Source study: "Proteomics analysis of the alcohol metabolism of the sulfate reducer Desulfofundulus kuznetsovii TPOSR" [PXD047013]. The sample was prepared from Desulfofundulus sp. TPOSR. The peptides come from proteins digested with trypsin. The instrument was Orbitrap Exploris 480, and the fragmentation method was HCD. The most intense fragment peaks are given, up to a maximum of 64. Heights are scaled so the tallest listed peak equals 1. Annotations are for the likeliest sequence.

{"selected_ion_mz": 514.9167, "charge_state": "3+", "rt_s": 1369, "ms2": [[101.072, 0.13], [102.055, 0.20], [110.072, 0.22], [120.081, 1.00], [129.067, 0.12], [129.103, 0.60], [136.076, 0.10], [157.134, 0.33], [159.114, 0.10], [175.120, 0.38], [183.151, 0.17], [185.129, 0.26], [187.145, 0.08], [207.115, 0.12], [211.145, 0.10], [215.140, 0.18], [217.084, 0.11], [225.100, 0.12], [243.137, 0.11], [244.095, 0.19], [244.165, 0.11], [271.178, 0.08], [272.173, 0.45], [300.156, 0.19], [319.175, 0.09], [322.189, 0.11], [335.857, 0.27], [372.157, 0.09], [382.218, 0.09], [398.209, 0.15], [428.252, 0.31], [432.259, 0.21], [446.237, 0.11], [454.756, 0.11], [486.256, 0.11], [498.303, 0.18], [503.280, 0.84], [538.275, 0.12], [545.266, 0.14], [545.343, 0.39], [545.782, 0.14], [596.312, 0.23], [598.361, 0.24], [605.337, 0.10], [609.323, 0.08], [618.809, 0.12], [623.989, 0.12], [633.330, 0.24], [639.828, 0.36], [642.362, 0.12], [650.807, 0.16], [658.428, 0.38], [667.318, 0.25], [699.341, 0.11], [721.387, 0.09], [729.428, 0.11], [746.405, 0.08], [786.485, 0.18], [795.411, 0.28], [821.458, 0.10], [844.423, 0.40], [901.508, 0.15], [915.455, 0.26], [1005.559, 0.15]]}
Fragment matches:
175.120  y1
322.189  y2
821.458  y6
650.807  y10^2
243.137  b2
618.809  y10-64^2
215.140  a2
102.055  Imm-E
120.081  Imm-F
Best candidate: IESMNM(+15.99)EEKIFR
Assignment confidence: tentative
Next best: IESM(+15.99)NMEEKIFR, speculative
Localization is not certain.
Observed mass: 1541.728 Da